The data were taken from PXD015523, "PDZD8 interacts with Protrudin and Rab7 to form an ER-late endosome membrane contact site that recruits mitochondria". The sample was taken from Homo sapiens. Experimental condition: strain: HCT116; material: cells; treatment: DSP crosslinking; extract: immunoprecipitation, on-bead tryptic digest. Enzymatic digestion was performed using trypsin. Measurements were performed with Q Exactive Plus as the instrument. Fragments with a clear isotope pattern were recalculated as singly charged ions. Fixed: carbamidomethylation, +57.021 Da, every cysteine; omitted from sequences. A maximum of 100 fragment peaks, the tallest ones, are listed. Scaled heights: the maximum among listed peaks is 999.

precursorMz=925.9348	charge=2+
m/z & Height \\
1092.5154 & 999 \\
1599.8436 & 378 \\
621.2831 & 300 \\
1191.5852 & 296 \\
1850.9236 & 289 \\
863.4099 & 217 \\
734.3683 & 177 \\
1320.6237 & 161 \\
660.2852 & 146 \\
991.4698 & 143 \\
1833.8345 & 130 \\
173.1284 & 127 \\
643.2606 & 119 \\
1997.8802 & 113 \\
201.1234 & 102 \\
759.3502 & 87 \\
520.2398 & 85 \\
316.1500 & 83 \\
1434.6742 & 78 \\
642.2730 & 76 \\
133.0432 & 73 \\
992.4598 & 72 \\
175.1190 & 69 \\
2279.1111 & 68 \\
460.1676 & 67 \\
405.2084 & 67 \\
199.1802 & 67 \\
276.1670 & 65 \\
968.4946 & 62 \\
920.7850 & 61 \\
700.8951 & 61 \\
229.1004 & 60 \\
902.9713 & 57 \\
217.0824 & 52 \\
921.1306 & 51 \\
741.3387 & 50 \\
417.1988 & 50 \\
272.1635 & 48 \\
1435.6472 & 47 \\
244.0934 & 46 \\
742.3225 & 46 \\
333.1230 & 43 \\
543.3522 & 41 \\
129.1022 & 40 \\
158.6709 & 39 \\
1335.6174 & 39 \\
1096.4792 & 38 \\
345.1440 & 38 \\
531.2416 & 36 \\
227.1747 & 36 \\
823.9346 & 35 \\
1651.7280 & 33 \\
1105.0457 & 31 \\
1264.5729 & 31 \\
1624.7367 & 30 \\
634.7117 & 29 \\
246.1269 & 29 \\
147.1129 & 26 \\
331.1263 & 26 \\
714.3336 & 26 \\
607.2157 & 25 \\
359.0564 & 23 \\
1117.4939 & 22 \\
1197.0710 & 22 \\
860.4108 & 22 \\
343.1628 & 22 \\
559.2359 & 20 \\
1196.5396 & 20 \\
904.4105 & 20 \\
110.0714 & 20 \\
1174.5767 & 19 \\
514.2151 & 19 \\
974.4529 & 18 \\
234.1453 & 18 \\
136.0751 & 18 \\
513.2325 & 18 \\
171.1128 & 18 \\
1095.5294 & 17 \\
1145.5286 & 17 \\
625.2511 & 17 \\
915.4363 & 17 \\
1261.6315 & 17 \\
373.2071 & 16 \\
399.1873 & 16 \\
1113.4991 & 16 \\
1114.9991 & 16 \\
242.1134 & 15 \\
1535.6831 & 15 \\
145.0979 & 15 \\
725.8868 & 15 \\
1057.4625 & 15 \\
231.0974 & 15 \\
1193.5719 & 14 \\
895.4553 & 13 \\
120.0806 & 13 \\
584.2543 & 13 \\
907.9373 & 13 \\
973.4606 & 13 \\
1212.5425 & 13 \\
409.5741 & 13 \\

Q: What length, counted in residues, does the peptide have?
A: 16 amino acid residues.

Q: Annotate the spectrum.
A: 175.1190: y1 +R, 276.1670: y2 +T, 405.2084: y3 +E, 520.2398: y4 +D, 621.2831: y5 +T, 734.3683: y6 +I, 863.4099: y7 +E, 991.4698: y8 +Q, 1092.5154: y9 +T, 1191.5852: y10 +V, 1320.6237: y11 +E, 1434.6742: y12 +N, 201.1234: b2 +SL, 316.1500: b3 +D, 417.1988: b4 +T, 531.2416: b5 +N, 660.2852: b6 +E, 759.3502: b7 +V, 1117.4939: b10 +TQE, 973.4606: y8-H2O, 399.1873: b4-H2O, 513.2325: b5-H2O, 514.2151: b5-NH3, 642.2730: b6-H2O, 643.2606: b6-NH3, 741.3387: b7-H2O, 742.3225: b7-NH3, 173.1284: a2, 217.0824: int(DT), 231.0974: int(ET), 244.0934: int(NE), 331.1263: int(DTN), 343.1628: int(NEV), 460.1676: int(DTNE)

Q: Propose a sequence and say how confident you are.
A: SLDTNEVTQEITDETR
Certainty: 99%
Close rivals: none found

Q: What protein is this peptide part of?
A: Mitogen-activated protein kinase kinase kinase kinase 2 (MAP4K2, Q12851), residues 768 to 783.

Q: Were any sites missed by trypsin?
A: No missed sites.